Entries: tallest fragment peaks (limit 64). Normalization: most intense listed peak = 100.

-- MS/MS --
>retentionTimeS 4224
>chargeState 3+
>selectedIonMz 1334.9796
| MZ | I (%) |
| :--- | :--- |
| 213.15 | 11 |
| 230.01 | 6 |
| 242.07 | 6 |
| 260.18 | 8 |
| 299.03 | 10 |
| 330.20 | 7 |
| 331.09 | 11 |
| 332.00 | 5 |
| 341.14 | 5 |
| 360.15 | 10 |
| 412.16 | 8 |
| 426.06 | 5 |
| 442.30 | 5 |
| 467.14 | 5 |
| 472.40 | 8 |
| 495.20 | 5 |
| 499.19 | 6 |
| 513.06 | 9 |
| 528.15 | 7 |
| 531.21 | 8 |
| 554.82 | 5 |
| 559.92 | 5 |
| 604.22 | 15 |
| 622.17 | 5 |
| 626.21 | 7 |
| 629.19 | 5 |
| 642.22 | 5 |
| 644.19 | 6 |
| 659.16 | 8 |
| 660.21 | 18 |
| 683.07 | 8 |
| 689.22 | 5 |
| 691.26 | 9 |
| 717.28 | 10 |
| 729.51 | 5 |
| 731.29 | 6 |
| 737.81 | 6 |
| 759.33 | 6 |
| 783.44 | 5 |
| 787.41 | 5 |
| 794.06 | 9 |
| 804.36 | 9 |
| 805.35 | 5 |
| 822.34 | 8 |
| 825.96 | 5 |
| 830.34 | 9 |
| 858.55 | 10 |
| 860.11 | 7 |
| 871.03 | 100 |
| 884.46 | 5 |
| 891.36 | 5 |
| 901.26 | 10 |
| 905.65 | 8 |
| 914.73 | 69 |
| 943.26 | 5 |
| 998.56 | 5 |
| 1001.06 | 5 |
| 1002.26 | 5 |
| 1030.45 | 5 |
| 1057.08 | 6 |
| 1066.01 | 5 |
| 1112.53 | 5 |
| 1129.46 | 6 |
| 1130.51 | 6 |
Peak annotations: 230.01 b2; 242.07 y2-H2O; 260.18 y2; 299.03 b3-H2O; 331.09 y3; 412.16 b4-H2O; 513.06 b5-H2O; 531.21 b5; 626.21 b6-H2O; 642.22 y6-H2O; 644.19 b6; 660.21 y6; 759.33 b7; 794.06 y15++; 822.34 y16++; 830.34 y8; 871.03 y17++; 901.26 y9; 905.65 y18-H2O++ or y18-NH3++; 914.73 y18++; 1030.45 y10
Proposed peptide: NDSITIDEIEELSPDFLMISPGPC[+57.0215]SPDEAGISLEAIK
Match confidence: highly likely
Theoretical neutral mass: 4001.9013 Da
Mass error: +3.9 ppm
Explained intensity: 55%
Bonds covered: 14 of 36
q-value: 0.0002
Organism: Bacillus subtilis
Observed mass: 4001.917 Da
Stretches of unproven order: N1-D2, S3-T5, E8-I19, P23-D27, G30-I31, S32-E34, I36-K37

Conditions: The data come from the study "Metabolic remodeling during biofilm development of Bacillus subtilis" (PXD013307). The sample is from Bacillus subtilis subsp. subtilis NCIB 3610 = ATCC 6051 = DSM 10. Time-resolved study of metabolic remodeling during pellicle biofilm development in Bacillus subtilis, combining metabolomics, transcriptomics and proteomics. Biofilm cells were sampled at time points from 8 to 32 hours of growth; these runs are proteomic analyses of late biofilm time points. Sample conditions: strain: NCIB 3610; material: pellicle biofilm cells; time: 28 h. The digestion used trypsin. Fragmentation mode: HCD. MS2 resolution: low (0.5 m/z tolerance).